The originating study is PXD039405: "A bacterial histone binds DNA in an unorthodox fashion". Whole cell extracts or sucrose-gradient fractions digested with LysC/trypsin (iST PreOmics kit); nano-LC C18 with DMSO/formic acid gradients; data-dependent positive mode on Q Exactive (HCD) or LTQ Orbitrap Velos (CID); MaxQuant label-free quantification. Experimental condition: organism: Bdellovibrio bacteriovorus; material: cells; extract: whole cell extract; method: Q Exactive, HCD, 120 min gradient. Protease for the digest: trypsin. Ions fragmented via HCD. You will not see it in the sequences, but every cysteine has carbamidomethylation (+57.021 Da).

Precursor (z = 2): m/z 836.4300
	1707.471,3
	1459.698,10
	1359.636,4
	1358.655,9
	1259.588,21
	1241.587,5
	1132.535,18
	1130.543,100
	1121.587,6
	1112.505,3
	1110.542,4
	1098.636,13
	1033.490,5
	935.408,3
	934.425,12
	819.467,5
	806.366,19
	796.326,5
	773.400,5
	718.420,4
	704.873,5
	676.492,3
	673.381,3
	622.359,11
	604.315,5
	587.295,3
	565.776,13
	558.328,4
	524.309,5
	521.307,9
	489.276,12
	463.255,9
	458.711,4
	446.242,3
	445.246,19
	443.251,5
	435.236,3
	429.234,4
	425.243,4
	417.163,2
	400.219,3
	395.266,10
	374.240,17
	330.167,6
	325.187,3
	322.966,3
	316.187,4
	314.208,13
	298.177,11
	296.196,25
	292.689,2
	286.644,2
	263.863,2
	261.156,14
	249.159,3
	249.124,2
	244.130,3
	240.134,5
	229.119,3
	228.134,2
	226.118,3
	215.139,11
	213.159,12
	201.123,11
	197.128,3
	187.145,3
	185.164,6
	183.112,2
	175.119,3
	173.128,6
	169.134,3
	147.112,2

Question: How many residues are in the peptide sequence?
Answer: Its length is 15 residues.

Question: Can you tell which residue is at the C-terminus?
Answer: The residue is arginine (R).

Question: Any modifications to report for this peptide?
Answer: No, nothing to report.

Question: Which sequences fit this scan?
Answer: VLTVEPVQSDDTNVR - 99%

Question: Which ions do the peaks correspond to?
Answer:
- internal PV-28, 169.134
- internal TV-28, 173.128
- y(1), 175.119
- internal TV-18, 183.112
- a(2), 185.164
- internal LT-28, 187.145
- internal PV, 197.128
- internal TV, 201.123
- b(2), 213.159
- internal LT, 215.139
- internal VQ, 228.134
- internal VE, 229.119
- b(3)-18, 296.196
- b(3), 314.208
- internal PVQ, 325.187
- internal TVE, 330.167
- b(4)-18, 395.266
- internal VEPV, 425.243
- internal LTVE, 443.251
- y(8)-18^2, 458.711
- y(4), 489.276
- b(5)-18, 524.309
- y(10)^2, 565.776
- y(7), 806.366
- y(8), 934.425
- y(9), 1033.490
- y(10), 1130.543
- y(11)-18, 1241.587
- y(11), 1259.588
- y(12), 1358.655
- y(13), 1459.698

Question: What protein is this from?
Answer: ABC-type transporter, periplasmic component (Bd0597, Q6MQ83, Bdellovibrio bacteriovorus), residues 148 to 162.